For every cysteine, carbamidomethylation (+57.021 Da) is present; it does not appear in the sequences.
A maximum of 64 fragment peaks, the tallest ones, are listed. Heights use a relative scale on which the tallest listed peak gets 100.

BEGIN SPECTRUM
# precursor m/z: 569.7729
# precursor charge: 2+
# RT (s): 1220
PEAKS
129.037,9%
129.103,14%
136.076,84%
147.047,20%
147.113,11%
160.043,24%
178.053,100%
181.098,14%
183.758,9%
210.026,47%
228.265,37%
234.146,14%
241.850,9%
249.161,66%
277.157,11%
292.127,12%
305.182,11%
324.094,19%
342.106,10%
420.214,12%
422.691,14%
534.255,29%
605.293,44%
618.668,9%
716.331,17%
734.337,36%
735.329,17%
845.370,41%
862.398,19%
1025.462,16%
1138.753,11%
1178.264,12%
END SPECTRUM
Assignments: 147.113 (y1 +K), 234.146 (y2 +S), 305.182 (y3 +A), 420.214 (y4 +D), 734.337 (y8), 862.398 (y9 +Q), 1025.462 (y10 +Y), 277.157 (b2 +IY), 534.255 (b4 +QE), 605.293 (b5 +A), 129.103 (y1-H2O), 716.331 (y8-H2O), 845.370 (y9-NH3), 422.691 (y9-H2O 2+), 249.161 (a2), 136.076 (imm. Y)
First choice: IYQEAGGDASK
Assignment confidence: 0.99
Mods: none
Molecular formula: C48H75N13O19
Theoretical neutral mass: 1137.5302 Da
Error: +0.9 ppm
Bond coverage: 9 of 10
Residues whose order the peaks leave open: none

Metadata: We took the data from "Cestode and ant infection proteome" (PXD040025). The specimen is from Temnothorax nylanderi. Enzyme: trypsin. Run on Q Exactive HF, fragmented with HCD.